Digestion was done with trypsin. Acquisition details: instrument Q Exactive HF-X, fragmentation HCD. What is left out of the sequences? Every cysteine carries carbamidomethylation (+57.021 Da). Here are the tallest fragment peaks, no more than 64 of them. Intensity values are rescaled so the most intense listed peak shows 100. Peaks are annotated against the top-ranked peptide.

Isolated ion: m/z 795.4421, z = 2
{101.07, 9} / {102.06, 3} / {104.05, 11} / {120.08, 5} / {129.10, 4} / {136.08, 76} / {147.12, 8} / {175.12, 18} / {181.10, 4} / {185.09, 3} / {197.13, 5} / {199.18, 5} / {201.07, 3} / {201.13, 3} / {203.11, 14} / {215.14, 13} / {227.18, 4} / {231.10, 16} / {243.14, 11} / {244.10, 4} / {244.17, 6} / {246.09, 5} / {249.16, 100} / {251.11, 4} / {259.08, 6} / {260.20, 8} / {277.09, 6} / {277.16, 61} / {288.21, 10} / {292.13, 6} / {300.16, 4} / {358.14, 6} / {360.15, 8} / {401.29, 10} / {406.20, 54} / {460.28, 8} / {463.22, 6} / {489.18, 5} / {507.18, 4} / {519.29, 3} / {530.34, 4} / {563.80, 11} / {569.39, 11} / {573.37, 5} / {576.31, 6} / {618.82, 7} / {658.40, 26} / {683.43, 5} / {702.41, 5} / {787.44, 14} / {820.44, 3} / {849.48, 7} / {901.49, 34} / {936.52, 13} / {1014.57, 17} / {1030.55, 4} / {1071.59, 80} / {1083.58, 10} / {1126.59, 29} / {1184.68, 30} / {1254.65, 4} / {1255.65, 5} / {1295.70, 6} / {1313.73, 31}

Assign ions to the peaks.
y1 +R (175.12); y2 +I (288.21); y3 +L (401.29); y4 +E (530.34); y6 +GA (658.40); y7 +E (787.44); y8 +N (901.49); y9 +L (1014.57); y10 +G (1071.59); y11 +I (1184.68); y12 +E (1313.73); b2 +YI (277.16); b3 +E (406.20); b4 +I (519.29); b5 +G (576.31); a2 (249.16); int(LI-CO) (199.18); int(IE-CO) (215.14); int(LI) (227.18); int(IE) (243.14); int(NE) (244.10); int(EIG) (300.16); immonium E (102.06); immonium Y (136.08)

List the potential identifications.
YIEIGLNEGAELIR
P(correct): 99%
Further peaks fit a co-eluting peptide: TEEM[+15.9949]FSFEIAELK (2+, m/z 795.39): y1 (147.12); b2 (231.10); y2 (260.20); b3 (360.15); y4 (460.28); b4 (507.18); y5 (573.37); y6 (702.41); y7 (849.48); y8 (936.52); y9 (1083.58)